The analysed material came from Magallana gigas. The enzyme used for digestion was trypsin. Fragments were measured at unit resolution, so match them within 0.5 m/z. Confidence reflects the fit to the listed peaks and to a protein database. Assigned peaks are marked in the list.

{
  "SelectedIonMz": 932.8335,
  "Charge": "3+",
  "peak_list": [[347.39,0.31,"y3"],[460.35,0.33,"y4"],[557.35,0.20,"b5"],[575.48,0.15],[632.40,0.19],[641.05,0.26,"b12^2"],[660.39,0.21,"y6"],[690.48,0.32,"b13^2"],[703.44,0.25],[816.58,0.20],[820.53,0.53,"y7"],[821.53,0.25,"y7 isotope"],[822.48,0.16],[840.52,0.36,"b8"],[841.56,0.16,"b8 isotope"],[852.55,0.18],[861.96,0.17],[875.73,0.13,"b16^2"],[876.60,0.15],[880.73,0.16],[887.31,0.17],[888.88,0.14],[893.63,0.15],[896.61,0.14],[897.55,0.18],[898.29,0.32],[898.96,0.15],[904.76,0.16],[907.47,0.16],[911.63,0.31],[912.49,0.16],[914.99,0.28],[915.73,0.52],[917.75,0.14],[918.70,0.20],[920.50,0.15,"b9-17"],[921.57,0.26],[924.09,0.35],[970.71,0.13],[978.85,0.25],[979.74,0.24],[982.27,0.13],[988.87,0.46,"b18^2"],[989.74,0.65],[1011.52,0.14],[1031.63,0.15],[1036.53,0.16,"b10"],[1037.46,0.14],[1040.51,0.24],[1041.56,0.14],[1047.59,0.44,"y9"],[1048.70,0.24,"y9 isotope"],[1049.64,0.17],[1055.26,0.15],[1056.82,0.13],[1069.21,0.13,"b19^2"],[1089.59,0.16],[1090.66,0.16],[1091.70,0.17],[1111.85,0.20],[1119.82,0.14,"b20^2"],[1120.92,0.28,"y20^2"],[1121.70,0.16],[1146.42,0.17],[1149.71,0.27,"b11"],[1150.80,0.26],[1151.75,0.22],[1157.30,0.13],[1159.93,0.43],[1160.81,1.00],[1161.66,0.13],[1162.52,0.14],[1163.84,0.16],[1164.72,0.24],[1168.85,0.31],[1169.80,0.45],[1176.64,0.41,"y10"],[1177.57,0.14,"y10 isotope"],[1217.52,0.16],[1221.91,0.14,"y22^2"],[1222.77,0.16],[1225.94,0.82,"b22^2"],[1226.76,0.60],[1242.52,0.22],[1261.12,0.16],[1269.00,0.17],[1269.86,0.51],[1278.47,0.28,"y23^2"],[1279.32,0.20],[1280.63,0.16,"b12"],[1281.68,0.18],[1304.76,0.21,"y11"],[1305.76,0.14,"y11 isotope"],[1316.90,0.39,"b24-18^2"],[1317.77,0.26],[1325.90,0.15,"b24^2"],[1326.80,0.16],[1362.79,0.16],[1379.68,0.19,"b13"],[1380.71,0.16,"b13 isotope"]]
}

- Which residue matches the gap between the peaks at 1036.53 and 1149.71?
  The match is leucine or isoleucine (L/I): gap 113.18, residue mass 113.08.

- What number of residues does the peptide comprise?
  25 residues.

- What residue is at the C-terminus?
  It is lysine (K).

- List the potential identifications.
  IQLDSPDAPVLMVLQENIC[Carbamidomethyl]TVLSLK
Certainty: 99%
Other possibilities: n/a

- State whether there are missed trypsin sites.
  No missed sites.